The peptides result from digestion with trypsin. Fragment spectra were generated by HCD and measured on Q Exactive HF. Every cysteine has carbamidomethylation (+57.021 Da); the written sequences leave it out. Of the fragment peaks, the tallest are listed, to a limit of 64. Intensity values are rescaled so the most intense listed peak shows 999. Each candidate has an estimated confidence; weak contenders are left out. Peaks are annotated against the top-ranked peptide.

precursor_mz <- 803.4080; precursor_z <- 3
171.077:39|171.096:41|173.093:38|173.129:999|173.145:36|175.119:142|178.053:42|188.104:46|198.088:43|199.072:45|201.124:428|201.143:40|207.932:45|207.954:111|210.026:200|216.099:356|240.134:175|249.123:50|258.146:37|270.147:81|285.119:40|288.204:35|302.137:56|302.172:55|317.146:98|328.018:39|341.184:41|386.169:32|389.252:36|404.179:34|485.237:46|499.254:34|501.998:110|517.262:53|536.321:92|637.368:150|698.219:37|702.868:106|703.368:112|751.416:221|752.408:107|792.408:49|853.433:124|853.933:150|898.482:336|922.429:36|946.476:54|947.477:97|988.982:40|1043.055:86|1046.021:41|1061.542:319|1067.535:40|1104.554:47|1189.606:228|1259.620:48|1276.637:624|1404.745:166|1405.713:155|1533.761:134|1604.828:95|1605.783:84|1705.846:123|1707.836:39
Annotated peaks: 175.119 is y1; 288.204 is y2; 389.252 is y3; 536.321 is y4; 637.368 is y5; 751.416 is y6; 898.482 is y7; 1061.542 is y8; 1189.606 is y9; 1276.637 is y10; 1404.745 is y11; 702.868 is y11++; 1533.761 is y12; 1604.828 is y13; 1705.846 is y14; 853.433 is y14++; 946.476 is y16++; 1104.554 is y19++; 201.124 is b2; 302.172 is b3; 517.262 is b5; 703.368 is b7; 1259.620 is y10-NH3; 499.254 is b5-H2O; 173.129 is a2; 173.093 is TA internal; 188.104 is TN-CO internal; 198.088 is TN-H2O internal; 216.099 is TN internal; 240.134 is EK-H2O internal; 249.123 is TF internal; 258.146 is EK internal; 302.137 is TAE internal; 317.146 is TNT internal; 404.179 is TNTS internal; 853.933 is y14++ isotope
Match: SLTNTSVTAEKSQYFNTFTLR
Match probability: 99%
PTMs: none
Formula: C106H166N28O36
Calculated monoisotopic mass: 2407.2020 Da
Mass error: +0.1 ppm
Share of listed intensity explained: 76%
Bonds covered: 17 of 20
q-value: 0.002
Precursor neutral mass: 2407.202 Da
Specificity: one end was not made by the enzyme
Residues the ladder does not order: S1-L2, N4-T5, S6-V7